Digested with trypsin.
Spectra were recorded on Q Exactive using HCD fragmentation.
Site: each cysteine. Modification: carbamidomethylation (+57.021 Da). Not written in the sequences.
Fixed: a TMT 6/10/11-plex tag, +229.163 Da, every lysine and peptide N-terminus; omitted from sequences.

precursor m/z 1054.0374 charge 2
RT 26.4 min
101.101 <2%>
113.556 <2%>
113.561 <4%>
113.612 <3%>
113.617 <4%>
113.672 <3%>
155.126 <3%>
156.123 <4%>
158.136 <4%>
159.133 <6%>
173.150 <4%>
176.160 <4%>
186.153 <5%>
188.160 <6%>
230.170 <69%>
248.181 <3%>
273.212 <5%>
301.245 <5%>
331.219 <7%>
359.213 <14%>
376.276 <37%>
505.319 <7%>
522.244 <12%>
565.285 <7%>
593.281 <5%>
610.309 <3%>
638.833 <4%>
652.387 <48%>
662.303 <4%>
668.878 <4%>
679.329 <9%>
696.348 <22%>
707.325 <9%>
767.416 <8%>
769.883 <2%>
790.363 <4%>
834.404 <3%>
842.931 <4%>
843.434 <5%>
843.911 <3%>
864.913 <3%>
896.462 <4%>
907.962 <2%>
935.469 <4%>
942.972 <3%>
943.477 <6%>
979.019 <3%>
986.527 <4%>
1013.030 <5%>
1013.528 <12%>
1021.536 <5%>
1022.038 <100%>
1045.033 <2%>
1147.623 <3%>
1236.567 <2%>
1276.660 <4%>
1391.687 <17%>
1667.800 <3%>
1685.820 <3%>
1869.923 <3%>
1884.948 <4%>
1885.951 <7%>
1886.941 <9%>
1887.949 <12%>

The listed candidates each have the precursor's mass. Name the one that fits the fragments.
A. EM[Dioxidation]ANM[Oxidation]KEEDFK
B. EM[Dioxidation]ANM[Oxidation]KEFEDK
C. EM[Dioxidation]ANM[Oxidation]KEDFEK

Choice C (EM[Dioxidation]ANM[Oxidation]KEDFEK). b and y ions matched: 7 for A, 7 for B and 9 for C.

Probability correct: 0.90
Interpreted peaks: 376.276: y1, 505.319: y2, 652.387: y3, 767.416: y4, 896.462: y5, 359.213: b1, 522.244: b2, 593.281: b3, 707.325: b4, 790.363: b5-CH4SO, 1147.623: b6-CH4SO, 1276.660: b7-CH4SO, 1391.687: b8-CH4SO, 1667.800: b10-CH4SO, 331.219: a1, 565.285: a3, 679.329: a4, 1022.038: p-CH4SO++, 1045.033: p-H2O++, 230.170: tag ion